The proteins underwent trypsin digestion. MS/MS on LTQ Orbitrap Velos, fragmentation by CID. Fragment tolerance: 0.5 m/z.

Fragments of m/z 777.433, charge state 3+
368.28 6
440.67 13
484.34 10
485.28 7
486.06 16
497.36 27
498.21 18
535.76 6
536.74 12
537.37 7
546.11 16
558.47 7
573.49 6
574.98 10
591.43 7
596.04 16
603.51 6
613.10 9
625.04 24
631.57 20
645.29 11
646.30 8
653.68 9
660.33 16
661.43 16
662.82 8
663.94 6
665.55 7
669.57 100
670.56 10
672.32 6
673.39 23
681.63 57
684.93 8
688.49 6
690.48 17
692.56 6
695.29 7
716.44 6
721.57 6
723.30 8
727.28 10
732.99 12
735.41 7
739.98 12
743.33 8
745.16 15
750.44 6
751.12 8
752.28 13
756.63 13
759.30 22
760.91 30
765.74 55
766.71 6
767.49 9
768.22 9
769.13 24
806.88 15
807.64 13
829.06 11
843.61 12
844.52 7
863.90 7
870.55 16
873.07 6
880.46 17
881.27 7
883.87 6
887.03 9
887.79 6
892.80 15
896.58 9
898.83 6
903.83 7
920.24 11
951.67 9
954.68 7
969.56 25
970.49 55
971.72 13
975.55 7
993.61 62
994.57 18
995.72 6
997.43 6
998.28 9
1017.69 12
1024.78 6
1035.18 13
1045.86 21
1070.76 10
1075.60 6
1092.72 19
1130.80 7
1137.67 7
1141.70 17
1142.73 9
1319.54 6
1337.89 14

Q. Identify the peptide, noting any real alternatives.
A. RPIENAAQIPVATPQVSPNTVK
Confidence in the match: 99%

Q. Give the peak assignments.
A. {"y5+": 558.47, "y6+": 645.29, "y9+": 969.56, "y10+": 1070.76, "y11+": 1141.70, "y13+": 1337.89, "y13++": 669.57, "b8+": 880.46, "b9+": 993.61, "b9++": 497.36, "b10++": 546.11, "b13++": 681.63, "b16++": 843.61, "b17++": 887.03, "b21++": 1092.72, "b7-NH3+": 735.41, "b9-H2O+": 975.55, "b8+ M+1": 881.27, "b9+ M+1": 994.57, "y11+ M+1": 1142.73}

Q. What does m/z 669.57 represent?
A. m/z 669.57: y13++, the last 13 residues (PVATPQVSPNTVK), charge 2+.

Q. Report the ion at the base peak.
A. Ion y13++ is the peak at m/z 669.57: the last 13 residues (PVATPQVSPNTVK), charge 2+.

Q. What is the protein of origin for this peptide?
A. Isoform 2 of MAX gene-associated protein (MGA, Q8IWI9-3), residues 1526 to 1547.

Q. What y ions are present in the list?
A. y5, y6, y9, y10, y11 and y13.